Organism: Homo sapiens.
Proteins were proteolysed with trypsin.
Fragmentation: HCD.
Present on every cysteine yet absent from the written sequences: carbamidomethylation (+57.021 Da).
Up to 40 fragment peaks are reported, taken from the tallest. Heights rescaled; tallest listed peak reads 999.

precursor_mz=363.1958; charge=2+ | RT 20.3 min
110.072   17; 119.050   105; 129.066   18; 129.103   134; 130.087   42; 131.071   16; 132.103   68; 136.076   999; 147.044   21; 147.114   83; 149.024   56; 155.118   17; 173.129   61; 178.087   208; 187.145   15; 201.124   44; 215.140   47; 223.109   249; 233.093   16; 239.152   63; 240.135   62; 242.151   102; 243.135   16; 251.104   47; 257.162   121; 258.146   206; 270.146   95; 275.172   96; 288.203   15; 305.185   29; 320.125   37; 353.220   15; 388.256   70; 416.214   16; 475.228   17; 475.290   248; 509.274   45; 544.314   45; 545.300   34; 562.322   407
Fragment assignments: y1 (147.114), y2 (275.172), y3 (388.256), y4 (475.290), y5 (562.322), b2 (251.104), y1-H2O (129.103), y1-NH3 (130.087), y2-H2O (257.162), y2-NH3 (258.146), y5-H2O (544.314), y5-NH3 (545.300), b2-H2O (233.093), b3-H2O (320.125), a2 (223.109), internal-SL-CO (173.129), internal-SL (201.124), internal-LQ (242.151), internal-SSLQ (416.214), imm(Y) (136.076)
Sequence: YSSLQK, 0.90 / YSSIQK, 0.10
The I/L forms fit the peaks equally well.
Calculated monoisotopic mass: 724.3756 Da
Matched intensity: 76%
Bonds covered: 5 of 5
Neutral mass: 724.377 Da